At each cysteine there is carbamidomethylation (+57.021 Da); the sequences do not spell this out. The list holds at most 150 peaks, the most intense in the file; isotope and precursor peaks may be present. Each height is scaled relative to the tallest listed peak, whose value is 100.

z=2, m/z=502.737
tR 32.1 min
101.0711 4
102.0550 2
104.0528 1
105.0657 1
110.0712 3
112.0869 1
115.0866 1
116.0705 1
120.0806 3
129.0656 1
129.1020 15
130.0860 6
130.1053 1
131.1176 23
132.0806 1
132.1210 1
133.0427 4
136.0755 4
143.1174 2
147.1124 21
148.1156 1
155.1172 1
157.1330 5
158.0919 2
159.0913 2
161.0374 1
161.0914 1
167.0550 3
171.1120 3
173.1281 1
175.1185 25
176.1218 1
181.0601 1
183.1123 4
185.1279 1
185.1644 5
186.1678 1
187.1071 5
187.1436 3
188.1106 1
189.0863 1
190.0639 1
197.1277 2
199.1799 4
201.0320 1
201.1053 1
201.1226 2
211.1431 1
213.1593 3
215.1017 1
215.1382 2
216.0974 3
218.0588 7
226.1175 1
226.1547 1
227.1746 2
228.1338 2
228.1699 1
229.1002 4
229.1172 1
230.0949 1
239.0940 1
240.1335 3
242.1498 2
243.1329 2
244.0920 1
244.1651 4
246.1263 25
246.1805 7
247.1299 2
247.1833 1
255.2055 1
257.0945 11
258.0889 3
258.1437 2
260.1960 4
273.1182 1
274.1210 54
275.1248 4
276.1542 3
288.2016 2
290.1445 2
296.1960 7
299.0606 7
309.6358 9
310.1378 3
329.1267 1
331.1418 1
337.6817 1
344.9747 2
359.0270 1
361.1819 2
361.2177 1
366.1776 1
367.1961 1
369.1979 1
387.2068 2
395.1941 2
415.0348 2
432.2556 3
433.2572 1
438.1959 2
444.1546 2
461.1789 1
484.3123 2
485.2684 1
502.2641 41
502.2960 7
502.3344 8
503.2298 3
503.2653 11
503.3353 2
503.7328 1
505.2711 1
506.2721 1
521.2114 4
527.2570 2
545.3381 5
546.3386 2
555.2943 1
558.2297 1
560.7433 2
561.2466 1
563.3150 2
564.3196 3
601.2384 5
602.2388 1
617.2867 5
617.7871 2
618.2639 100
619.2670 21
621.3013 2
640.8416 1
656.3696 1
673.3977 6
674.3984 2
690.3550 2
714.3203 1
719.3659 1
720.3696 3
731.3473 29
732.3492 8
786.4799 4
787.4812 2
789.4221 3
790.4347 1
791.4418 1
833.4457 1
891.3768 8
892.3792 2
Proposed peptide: LCIPCADR
Probability: 0.99
Alternatives: nothing close
Modifications: only the fixed ones
Formula: C40H69N13O13S2
Calculated monoisotopic mass: 1003.4579 Da
Intensity explained: 46%
Backbone bonds with an ion: 7 of 7
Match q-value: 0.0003
Stretches of unproven order: none
Fragment ions: 618.2639: y5, 274.1210: b2, 731.3473: y6, 246.1263: a2, 175.1185: y1, 619.2670: y5 isotope, 309.6358: y5^2, 732.3492: y6 isotope, 891.3768: y7, 601.2384: y5-NH3, 133.0427: C(cam) immonium, 521.2114: y4, 275.1248: b2 isotope, 258.0889: PC internal, 310.1378: y5^2 isotope, 892.3792: y7 isotope, 444.1546: PCAD internal, 361.1819: y3, 247.1299: a2 isotope, 387.2068: b3, 290.1445: y2, 158.0919: y1-NH3, 714.3203: y6-NH3, 329.1267: PCA internal, 366.1776: y6^2, 602.2388: y5-NH3 isotope, 273.1182: y2-NH3, 176.1218: y1 isotope, 112.0869: R-NH3 immonium, 230.0949: PC-CO internal, 369.1979: b3-H2O, 211.1431: IP internal

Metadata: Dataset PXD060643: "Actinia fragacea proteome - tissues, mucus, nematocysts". The sample was obtained from Actinia fragacea. Conditions of this sample: material: nematocysts; extract: SDT buffer protein extract, trypsin digest. The digestion used trypsin. Source instrument: Q Exactive HF.